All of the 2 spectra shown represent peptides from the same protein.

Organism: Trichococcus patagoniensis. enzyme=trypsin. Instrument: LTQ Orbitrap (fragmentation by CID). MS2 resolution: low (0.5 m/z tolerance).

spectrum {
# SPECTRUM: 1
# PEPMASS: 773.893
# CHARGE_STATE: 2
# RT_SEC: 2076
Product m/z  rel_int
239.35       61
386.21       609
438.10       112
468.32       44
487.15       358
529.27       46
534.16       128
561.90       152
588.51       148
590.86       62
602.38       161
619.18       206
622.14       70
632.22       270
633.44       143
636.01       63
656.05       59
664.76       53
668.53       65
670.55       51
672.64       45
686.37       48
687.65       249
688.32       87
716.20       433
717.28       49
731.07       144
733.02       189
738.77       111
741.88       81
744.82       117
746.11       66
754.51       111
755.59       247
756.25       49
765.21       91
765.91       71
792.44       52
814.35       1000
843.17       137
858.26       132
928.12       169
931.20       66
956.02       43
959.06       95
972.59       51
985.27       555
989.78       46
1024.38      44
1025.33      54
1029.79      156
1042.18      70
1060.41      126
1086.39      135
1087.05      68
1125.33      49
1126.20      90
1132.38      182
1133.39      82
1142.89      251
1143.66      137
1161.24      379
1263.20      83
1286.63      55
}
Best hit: IGIMFGNPETTPGGR (prob. 99%)
Marked peaks:
mz,ion
386.21,y4
487.15,y5
534.16,a5
619.18,b6
632.22,y12++
716.20,b7-NH3
733.02,b7
814.35,y8
928.12,y9
985.27,y10
1060.41,b10
1132.38,y11
1133.39,y11 isotope
1161.24,b11
1263.20,y12

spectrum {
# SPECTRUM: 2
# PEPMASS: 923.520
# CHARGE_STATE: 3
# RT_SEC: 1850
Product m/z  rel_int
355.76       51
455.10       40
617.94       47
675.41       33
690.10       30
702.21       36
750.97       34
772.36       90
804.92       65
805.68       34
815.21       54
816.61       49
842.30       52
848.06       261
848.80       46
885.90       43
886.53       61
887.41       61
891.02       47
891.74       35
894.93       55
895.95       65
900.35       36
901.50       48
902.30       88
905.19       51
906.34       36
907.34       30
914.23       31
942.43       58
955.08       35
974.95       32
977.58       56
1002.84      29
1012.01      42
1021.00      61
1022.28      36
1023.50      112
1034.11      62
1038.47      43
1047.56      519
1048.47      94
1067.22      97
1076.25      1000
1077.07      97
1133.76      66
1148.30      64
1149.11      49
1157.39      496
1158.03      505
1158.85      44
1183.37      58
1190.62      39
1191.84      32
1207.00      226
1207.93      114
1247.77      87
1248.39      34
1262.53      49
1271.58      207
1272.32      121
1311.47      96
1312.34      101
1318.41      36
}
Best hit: IIEVYGPESSGKTTVALHAIAEVQKK (prob. 99%)
Marked peaks:
mz,ion
675.41,b6
886.53,y8
891.02,y17++
901.50,b8
977.58,b19++
1023.50,y9
1034.11,b20++
1047.56,y20++
1067.22,y21-H2O++
1076.25,y21++
1158.03,y22++
1190.62,y11-NH3
1207.00,y23++
1247.77,b24++
1271.58,y24++
1311.47,b25++

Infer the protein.
Protein RecA (recA, A0A2T5ILH1).

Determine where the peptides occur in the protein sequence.
IIEVYGPESSGKTTVALHAIAEVQKK (63-88), IGIMFGNPETTPGGR (201-215).

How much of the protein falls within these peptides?
They cover 12% of the protein, 41 of its 356 residues.